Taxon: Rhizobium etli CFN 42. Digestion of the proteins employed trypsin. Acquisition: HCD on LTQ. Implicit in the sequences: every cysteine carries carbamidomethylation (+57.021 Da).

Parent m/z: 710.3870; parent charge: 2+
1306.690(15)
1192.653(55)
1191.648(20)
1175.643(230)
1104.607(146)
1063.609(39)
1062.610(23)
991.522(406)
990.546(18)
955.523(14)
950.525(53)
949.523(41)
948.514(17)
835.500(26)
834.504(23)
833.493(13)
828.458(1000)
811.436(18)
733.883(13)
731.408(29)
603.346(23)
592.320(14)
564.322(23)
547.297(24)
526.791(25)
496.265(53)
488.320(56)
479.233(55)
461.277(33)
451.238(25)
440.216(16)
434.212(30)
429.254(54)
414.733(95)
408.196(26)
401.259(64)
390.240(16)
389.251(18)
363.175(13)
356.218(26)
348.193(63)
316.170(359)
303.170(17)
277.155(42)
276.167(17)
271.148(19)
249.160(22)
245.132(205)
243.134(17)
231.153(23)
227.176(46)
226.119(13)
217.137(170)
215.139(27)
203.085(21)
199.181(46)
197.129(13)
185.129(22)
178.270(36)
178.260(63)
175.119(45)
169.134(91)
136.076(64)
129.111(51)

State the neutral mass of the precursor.
From (m/z − 1.00728) × 2 we get 1418.759 Da.

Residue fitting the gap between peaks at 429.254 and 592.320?
Subtraction gives 163.066, which matches the residue mass of tyrosine (Y) (163.063).

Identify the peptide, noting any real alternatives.
LMALYPQDVITR
Confidence: 99%

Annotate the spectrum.
828.458: y7, 991.522: y8, 316.170: b3, 1175.643: y10, 245.132: b2, 217.137: a2, 1104.607: y9, 414.733: y7²⁺, 401.259: a4, 136.076: Y immonium, 348.193: internal ALY, 488.320: y4, 479.233: internal MALY, 429.254: b4, 496.265: y8²⁺, 175.119: y1, 277.155: internal LY, 731.408: y6, 215.139: internal IT, 603.346: y5, 564.322: a5, 249.160: internal LY-CO, 185.129: internal AL, 203.085: internal MA, 811.436: y7-NH3, 389.251: y3, 276.167: y2, 440.216: internal PQDV, 1306.690: y11, 592.320: b5, 197.129: internal IT-H2O, 226.119: internal PQ

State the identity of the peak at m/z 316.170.
The signal at m/z 316.170 corresponds to b3, namely the first 3 residues (LMA), charge 1+.